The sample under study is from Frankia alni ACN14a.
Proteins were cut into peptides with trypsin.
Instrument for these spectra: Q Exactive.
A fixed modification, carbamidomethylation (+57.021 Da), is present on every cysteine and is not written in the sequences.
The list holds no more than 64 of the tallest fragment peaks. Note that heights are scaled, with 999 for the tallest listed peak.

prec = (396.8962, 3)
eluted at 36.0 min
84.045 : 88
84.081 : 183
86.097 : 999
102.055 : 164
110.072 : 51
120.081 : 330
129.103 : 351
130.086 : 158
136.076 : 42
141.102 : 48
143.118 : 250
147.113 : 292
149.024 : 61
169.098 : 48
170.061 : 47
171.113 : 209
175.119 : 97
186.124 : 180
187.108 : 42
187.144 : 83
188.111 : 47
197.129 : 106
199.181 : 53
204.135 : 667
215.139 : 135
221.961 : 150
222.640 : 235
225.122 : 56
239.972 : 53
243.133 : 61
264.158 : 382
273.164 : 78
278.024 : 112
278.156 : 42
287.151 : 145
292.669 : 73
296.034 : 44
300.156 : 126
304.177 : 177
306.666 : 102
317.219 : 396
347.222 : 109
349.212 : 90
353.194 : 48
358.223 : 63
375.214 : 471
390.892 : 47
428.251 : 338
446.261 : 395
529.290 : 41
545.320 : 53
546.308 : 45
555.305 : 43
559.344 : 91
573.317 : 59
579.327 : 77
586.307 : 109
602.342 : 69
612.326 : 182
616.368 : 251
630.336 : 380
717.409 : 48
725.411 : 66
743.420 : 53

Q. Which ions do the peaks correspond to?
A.
m/z 147.11: y1+ +K
m/z 204.14: y2+ +G
m/z 317.22: y3+ +L
m/z 446.26: y4+ +E
m/z 559.34: y5+ +L
m/z 616.37: y6+ +G
m/z 717.41: y7+ +T
m/z 304.18: b2+ +FR
m/z 375.21: b3+ +A
m/z 188.11: b3++
m/z 573.32: b5+ +PT
m/z 630.34: b6+ +G
m/z 743.42: b7+ +L
m/z 129.10: y1-H2O+
m/z 130.09: y1-NH3+
m/z 186.12: y2-H2O+
m/z 187.11: y2-NH3+
m/z 428.25: y4-H2O+
m/z 287.15: b2-NH3+
m/z 555.31: b5-H2O+
m/z 278.16: b5-H2O++
m/z 612.33: b6-H2O+
m/z 306.67: b6-H2O++
m/z 725.41: b7-H2O+
m/z 347.22: a3+
m/z 545.32: a5+
m/z 602.34: a6+
m/z 390.89: parent-H2O+++
m/z 141.10: int(AP-CO)
m/z 143.12: int(GL-CO)
m/z 169.10: int(AP)
m/z 171.11: int(GL)
m/z 215.14: int(LE-CO)
m/z 225.12: int(LE-H2O)
m/z 243.13: int(LE)
m/z 300.16: int(GLE)
m/z 84.05: imm. E-H2O
m/z 84.08: imm. K-NH3
m/z 86.10: imm. L/I
m/z 102.06: imm. E
m/z 120.08: imm. F

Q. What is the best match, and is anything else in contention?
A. FRAPTGLELGK (confidence 99%)